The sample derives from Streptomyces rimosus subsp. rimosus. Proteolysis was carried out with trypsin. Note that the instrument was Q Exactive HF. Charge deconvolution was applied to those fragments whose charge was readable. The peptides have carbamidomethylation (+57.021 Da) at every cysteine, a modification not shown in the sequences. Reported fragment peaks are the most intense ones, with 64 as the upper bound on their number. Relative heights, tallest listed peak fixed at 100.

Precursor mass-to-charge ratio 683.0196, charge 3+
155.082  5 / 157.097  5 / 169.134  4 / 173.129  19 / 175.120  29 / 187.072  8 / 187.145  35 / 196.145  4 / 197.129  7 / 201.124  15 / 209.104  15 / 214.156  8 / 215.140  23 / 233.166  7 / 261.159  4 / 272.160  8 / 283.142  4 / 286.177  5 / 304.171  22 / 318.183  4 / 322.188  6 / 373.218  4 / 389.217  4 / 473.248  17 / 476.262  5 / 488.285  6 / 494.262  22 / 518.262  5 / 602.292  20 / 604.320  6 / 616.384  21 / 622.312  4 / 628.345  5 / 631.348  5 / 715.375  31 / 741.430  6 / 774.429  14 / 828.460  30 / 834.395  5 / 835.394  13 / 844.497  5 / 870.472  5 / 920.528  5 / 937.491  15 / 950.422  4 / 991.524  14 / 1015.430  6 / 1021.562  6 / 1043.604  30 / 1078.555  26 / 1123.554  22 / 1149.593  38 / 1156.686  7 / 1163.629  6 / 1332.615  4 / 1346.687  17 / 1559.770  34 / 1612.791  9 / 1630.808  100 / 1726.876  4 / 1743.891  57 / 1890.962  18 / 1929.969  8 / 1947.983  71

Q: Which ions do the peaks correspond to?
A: 175.120 is y1+ +R | 389.217 is y3+ +VD | 616.384 is y5+ +KV | 844.497 is y7+ +LD | 1630.808 is y14+ | 1743.891 is y15+ +L | 1890.962 is y16+ +F | 1947.983 is y17+ +G | 157.097 is b2+ +VG | 304.171 is b3+ +F | 488.285 is b5+ +LA | 602.292 is b11++ | 1559.770 is b14+ +LDK | 1612.791 is y14-H2O+ | 1726.876 is y15-NH3+ | 1929.969 is y17-H2O+ | 233.166 is internal FL-CO | 261.159 is internal FL | 318.183 is internal GFL

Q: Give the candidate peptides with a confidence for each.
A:
- VGFLAEAERDDLDKVVDR (99%)

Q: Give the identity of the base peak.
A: The ion observed at m/z 1630.808 is y14+. It represents the last 14 residues (AEAERDDLDKVVDR), charge 1+.

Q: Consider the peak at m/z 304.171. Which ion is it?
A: The ion b3+ accounts for m/z 304.171: the first 3 residues (VGF), charge 1+.

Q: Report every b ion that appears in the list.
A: b2, b3, b5, b11 and b14.